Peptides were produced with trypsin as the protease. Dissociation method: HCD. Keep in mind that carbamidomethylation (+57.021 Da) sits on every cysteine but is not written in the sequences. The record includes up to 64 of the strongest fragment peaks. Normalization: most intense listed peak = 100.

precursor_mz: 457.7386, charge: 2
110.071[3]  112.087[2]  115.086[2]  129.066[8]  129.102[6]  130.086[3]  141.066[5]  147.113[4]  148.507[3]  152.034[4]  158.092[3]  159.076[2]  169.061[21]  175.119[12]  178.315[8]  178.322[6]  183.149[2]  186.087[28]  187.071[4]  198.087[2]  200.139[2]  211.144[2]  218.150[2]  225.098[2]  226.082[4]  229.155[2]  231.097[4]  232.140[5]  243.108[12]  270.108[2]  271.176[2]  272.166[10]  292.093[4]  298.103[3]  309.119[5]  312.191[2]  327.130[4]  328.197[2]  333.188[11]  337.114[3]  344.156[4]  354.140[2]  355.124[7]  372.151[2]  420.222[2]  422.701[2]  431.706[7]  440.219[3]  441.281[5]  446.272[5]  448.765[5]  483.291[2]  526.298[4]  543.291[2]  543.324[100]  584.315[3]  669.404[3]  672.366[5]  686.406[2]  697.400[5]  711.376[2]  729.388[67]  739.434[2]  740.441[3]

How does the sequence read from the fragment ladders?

The precursor ion (m/z 457.7386, charge 2+) has a neutral mass of 913.463 Da.

y series, read from the C-terminus, starting from water plus a proton (19.018):
y1 175.119: +156.101 = R
y2 232.140: +57.021 = G
y3 333.188: +101.048 = T
y4 446.272: +113.084 = L/I
y5 543.324: +97.052 = P
y6 672.366: +129.042 = E
y7 729.388: +57.022 = G
Between the last y ion and the whole peptide (MH+): 185.08 = maybe A + N, or G + Q; order not shown

We read the b series from the N-terminus, starting from a proton (1.007):
b2 186.087: +185.080 = maybe A + N, or G + Q; order not shown
b3 243.108: +57.021 = G
b4 372.151: +129.043 = E

These steps get as far as (185.080 Da)GEPLTGR, leaving the gaps open. I and L are not distinguished.

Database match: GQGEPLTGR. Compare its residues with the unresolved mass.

Gap 185.080 -> GQ (185.080)
The whole peptide comes to 913.462 Da, against 913.463 measured.

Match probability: 99%
Annotation:
- 543.324: y5
- 729.388: y7
- 186.087: b2
- 169.061: b2-NH3
- 175.119: y1
- 243.108: b3
- 333.188: y3
- 272.166: y5^2
- 355.124: b4-NH3
- 141.066: TG-H2O internal
- 446.272: y4
- 672.366: y6
- 232.140: y2
- 226.082: b3-NH3
- 526.298: y5-NH3
- 187.071: GE internal
- 344.156: a4
- 158.092: a2
- 354.140: b4-H2O
- 372.151: b4
- 312.191: PLT internal
- 183.149: PL-CO internal
- 211.144: PL internal
- 711.376: y7-H2O
- 420.222: y8-H2O^2
- 112.087: imm. R-NH3
- 225.098: b3-H2O
- 159.076: TG internal